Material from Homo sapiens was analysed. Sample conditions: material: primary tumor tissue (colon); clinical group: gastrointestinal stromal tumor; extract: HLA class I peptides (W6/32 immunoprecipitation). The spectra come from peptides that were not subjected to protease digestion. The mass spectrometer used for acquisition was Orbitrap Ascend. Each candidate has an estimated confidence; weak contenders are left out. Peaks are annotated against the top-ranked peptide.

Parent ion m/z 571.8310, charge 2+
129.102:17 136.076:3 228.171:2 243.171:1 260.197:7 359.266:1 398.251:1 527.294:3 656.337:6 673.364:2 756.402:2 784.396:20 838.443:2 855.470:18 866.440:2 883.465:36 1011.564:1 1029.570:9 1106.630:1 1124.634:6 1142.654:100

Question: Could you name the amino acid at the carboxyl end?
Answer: L/I, that is, leucine or isoleucine.

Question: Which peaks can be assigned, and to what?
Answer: [(260.197, "y2 +KL"), (359.266, "y3 +V"), (398.251, "b3 +RQL"), (527.294, "b4 +E"), (656.337, "b5 +E"), (784.396, "b6 +Q"), (883.465, "b7 +V"), (1011.564, "b8 +K"), (243.171, "y2-NH3"), (866.440, "b7-NH3"), (756.402, "a6"), (855.470, "a7"), (1142.654, "parent")]

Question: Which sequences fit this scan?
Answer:
1) RQLEEQVKL (prob. 99%)

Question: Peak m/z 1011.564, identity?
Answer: The peak at m/z 1011.564 comes from b8, that is, the first 8 residues (RQLEEQVK), charge 1+.

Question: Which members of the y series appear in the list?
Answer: y2 and y3.

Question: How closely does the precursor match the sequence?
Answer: Expected m/z 571.8300; deviation +1.7 ppm.

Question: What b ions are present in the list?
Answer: b3, b4, b5, b6, b7 and b8.